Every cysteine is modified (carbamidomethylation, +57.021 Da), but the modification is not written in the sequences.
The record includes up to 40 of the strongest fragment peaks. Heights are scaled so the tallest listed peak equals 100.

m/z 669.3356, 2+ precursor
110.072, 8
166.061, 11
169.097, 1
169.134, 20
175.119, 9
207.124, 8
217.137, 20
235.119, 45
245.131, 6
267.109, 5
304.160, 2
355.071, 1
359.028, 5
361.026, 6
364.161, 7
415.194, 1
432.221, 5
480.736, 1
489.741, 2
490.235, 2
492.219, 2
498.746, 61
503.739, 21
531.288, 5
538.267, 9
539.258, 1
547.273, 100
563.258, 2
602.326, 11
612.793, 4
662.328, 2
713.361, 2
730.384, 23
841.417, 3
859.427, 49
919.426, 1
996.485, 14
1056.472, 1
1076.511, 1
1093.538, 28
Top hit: LMPHEQAVQER, probability 99%
PTMs: none
Calculated monoisotopic mass: 1336.6558 Da
Mass error: +0.7 ppm
Bonds covered: 10 of 10
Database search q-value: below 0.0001
Protein's organism: Frankia alni
Observed mass: 1336.657 Da
Ions assigned:
| m/z | ion |
|---|---|
| 110.072 | immonium H |
| 175.119 | y1 |
| 207.124 | internal PH-CO |
| 217.137 | a2 |
| 235.119 | internal PH |
| 245.131 | b2 |
| 267.109 | internal HE |
| 304.160 | y2 |
| 364.161 | internal PHE |
| 415.194 | y3-NH3 |
| 432.221 | y3 |
| 489.741 | y8-H2O^2+ |
| 490.235 | y8-NH3^2+ |
| 492.219 | internal PHEQ |
| 498.746 | y8^2+ |
| 531.288 | y4 |
| 538.267 | y9-H2O^2+ |
| 547.273 | y9^2+ |
| 563.258 | internal PHEQA |
| 602.326 | y5 |
| 612.793 | y10^2+ |
| 662.328 | internal PHEQAV |
| 713.361 | y6-NH3 |
| 730.384 | y6 |
| 841.417 | y7-H2O |
| 859.427 | y7 |
| 996.485 | y8 |
| 1076.511 | y9-NH3 |
| 1093.538 | y9 |

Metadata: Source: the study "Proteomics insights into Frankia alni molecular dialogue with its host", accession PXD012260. The sample was sourced from Frankia alni ACN14a. Sample details: strain: ACN14a. For digestion, trypsin was used. MS/MS acquired on Q Exactive.